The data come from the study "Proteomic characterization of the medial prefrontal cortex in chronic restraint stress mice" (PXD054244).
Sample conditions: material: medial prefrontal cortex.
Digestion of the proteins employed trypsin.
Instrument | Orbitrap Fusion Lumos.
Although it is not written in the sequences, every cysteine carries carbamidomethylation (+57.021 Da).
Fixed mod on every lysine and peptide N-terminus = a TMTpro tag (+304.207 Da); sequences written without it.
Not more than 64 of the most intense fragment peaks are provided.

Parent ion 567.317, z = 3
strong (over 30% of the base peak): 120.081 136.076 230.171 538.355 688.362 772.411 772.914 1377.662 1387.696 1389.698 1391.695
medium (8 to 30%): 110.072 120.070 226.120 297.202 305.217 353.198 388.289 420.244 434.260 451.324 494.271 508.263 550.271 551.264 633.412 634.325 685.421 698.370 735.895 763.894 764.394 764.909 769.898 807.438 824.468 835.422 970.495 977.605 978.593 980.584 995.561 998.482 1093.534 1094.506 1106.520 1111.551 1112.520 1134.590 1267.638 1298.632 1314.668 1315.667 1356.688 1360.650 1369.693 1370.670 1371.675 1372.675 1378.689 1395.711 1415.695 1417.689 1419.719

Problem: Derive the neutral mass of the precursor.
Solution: By the relation M = (m/z − 1.00728) × 3, M is 1698.929 Da.

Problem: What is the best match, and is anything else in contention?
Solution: ERDFYFSK (98%)

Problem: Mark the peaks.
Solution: Imm-F = 120.081, Imm-Y = 136.076, intact tag = 305.217, b3²⁺ = 353.198, b1 = 434.260, y1 = 451.324, b5²⁺ = 508.263, y2 = 538.355, y3 = 685.421, b3-NH3 = 688.362, b4-NH3 = 835.422, y5 = 995.561, b5-NH3 = 998.482

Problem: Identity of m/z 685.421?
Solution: Peak at m/z 685.421, assigned y3: the last 3 residues (FSK), charge 1+.

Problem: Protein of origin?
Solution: Microtubule-associated protein RP/EB family member 3 (Mapre3, Q6PER3), residues 222 to 229.

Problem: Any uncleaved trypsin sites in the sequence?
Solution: Yes: after R2 (1 in all).